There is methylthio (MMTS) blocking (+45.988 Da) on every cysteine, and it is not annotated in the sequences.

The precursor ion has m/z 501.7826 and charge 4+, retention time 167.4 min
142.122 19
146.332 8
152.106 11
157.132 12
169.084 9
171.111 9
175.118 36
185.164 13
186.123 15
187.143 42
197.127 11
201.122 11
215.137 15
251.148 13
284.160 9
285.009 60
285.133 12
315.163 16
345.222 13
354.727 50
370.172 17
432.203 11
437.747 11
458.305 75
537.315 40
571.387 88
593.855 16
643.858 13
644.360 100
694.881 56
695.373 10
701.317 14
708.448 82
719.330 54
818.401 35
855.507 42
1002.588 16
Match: GKEFEGAVIAFFHLLAVR
Confidence: confident, 99%
Could also be: none close
Precursor error: +1.0 ppm | Explained intensity: 60% | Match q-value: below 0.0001 | Protein match: Protein transport protein SEC61 (SEC61, P32915) | Species: Saccharomyces cerevisiae | Observed mass: 2003.101 Da | Order not shown by the fragments: G1-K2, F4-A7, A16-V17
Peak labels: 571.387 y5 | 708.448 y6 | 458.305 y4 | 719.330 b7 | 354.727 y6++ | 855.507 y7 | 537.315 y9++ | 175.118 y1 | 818.401 b8 | 593.855 y10++ | 315.163 b3 | 1002.588 y8 | 186.123 b2 | 701.317 b7-H2O | 251.148 internal HL | 345.222 y3 | 285.133 internal FH | 432.203 internal FFH | 171.111 internal AV

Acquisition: The sample was sourced from Saccharomyces cerevisiae. Sample details: material: whole cell lysate, affinity pulldown eluate; medium: YPD; time: mid-exponential phase. Digested with trypsin. What were the spectra measured on? Q Exactive.